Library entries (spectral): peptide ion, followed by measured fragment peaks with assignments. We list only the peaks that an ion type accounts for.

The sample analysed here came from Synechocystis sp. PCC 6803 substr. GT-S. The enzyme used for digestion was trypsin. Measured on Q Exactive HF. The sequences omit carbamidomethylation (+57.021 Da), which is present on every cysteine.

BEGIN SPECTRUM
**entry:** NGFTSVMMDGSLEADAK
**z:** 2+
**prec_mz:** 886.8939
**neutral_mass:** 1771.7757
m/z	Intensität [%]	Zuordnung
147.113	14	y1
172.072	28	b2
200.139	31	y2-18
218.150	17	y2
319.139	69	b3
333.177	10	y3
402.177	10	b4-18
404.213	16	y4
420.188	18	b4
489.208	12	b5-18
588.278	19	b6-18
646.343	9	y6
790.394	36	y8
905.420	35	y9
1036.458	55	y10
1167.501	100	y11
1266.570	26	y12
1353.603	34	y13
1454.650	43	y14
END SPECTRUM
Confidence in the match: very high

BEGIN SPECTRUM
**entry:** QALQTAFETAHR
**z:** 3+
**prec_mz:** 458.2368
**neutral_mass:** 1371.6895
m/z	Intensität [%]	Zuordnung
101.071	24	a1
102.055	27	E immonium
120.081	100	F immonium
158.092	15	y1-17
175.119	75	y1
296.159	20	b3-17
312.177	17	y2
380.692	23	y6^2
383.215	30	y3
416.211	19	y7^2
466.733	20	y8^2
484.263	88	y4
521.756	18	y9-18^2
522.252	34	y9-17^2
524.284	22	b5-18
595.314	34	b6-18
613.304	72	y5
760.372	75	y6
831.405	17	y7
932.458	17	y8
END SPECTRUM
Confidence in the match: very high